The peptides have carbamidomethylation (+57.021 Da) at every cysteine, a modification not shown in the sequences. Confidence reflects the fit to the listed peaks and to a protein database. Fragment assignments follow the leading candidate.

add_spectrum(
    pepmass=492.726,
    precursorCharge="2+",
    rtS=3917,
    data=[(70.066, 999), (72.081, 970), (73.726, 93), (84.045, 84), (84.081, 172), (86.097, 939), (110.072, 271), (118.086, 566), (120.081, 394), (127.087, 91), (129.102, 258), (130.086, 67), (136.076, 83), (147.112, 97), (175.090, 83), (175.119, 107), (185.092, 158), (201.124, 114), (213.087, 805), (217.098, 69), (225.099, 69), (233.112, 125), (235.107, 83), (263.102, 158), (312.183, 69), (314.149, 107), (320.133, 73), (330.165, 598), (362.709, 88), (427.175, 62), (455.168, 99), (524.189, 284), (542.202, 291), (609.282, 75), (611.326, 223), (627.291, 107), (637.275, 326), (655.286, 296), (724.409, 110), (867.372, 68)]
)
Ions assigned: 118.086 [y1], 233.112 [y2], 330.165 [y3], 455.168 [b4], 542.202 [b5], 655.286 [b6], 867.372 [b8], 524.189 [b5-H2O], 637.275 [b6-H2O], 175.090 [a2], 427.175 [a4], 627.291 [a6], 185.092 [internal PD-CO], 201.124 [internal SI], 213.087 [internal PD], 225.099 [internal HS], 70.066 [Imm-P], 72.081 [Imm-V], 86.097 [Imm-L/I], 110.072 [Imm-H]
Call: AMDHSIPDV 99%
Formula: C41H65N11O15S | Calculated mass: 983.4382 Da | Intensity explained: 74% | Backbone bonds with an ion: 5 of 8 | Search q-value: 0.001 | Protein: PDZ domain-containing protein (NEMVEDRAFT_v1g101975, A7S2D9) | Location: 252-260 | Taxon: Nematostella vectensis | Precursor neutral mass: 983.437 Da | Residues whose order the peaks leave open: A1-H4

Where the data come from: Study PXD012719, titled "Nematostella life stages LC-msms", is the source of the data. The specimen is from Nematostella vectensis. Proteins were digested with trypsin. Fragmentation was carried out by HCD, with Q Exactive as the instrument.